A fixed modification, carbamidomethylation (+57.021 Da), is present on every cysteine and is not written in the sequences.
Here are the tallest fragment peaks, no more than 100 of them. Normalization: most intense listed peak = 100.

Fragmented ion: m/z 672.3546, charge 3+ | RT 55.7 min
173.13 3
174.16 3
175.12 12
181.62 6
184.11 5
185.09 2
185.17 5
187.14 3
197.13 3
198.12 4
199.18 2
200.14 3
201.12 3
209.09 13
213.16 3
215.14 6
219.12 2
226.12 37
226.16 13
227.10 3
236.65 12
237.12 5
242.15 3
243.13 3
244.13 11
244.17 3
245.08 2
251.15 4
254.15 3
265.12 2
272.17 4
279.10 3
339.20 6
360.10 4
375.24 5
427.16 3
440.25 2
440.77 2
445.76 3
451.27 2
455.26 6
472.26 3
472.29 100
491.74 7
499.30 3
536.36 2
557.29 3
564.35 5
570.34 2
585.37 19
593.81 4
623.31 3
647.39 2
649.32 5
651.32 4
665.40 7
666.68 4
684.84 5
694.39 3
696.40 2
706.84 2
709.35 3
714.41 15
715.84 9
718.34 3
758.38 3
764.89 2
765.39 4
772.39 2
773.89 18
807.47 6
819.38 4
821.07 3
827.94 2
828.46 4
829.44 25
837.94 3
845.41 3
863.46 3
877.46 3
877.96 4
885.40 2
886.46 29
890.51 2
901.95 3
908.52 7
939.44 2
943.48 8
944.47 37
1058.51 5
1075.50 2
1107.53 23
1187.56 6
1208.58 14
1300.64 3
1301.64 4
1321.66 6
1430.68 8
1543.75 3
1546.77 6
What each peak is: 175.12 y1, 375.24 y3, 472.29 y4, 236.65 y4²⁺, 585.37 y5, 714.41 y6, 829.44 y7, 944.47 y8, 1107.53 y9, 1208.58 y10, 1321.66 y11, 1546.77 y13, 773.89 y13²⁺, 837.94 y14²⁺, 886.46 y15²⁺, 244.13 b2, 694.39 b6, 807.47 b7, 908.52 b8, 593.81 b10²⁺, 1301.64 b11, 651.32 b11²⁺, 1430.68 b12, 715.84 b12²⁺, 1543.75 b13, 772.39 b13²⁺, 455.26 y4-NH3, 696.40 y6-H2O, 764.89 y13-H2O²⁺, 765.39 y13-NH3²⁺, 877.46 y15-H2O²⁺, 226.12 b2-H2O, 227.10 b2-NH3, 451.27 b4-H2O, 890.51 b8-H2O, 445.76 b8-H2O²⁺, 706.84 b12-H2O²⁺, 666.68 precursor-NH3³⁺, 173.13 int(SL-CO), 185.09 int(PS), 187.14 int(LT-CO), 197.13 int(LT-H2O), 201.12 int(SL), 215.14 int(LT), 226.16 int(KP), 237.12 int(TY-CO), 242.15 int(QL), 243.13 int(EI), 245.08 int(DE), 265.12 int(TY), 279.10 int(YD), 339.20 int(PQL), 360.10 int(DDE), 440.25 int(PQLT), 564.35 int(PKPQL), 665.40 int(PKPQLT), 718.34 int(PQLTYD), 877.96 y15-H2O²⁺ iso1
Sequence: DKPKPQLTYDDEIPSLR (99%)
Modifications: none | Chemical formula: C89H143N23O30 | Matched intensity: 77% | Backbone bonds with an ion: 13 of 16 | Neutral mass: 2014.042 Da | Order not fixed by the main ion series: D1-K2, P5-Q6, S15-L16

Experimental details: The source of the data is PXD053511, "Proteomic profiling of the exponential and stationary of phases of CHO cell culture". The sample was taken from Cricetulus griseus. Conditions of this sample: strain: CHO-K1GS (non-antibody producing); material: cell pellet; medium: CD FortiCHO with 4 mM L-glutamine; treatment: cycloheximide before harvest; dose: 100 µg/ml for 5 min; time: 96 h (exponential phase). enzyme=trypsin. These are HCD spectra acquired on Orbitrap Eclipse.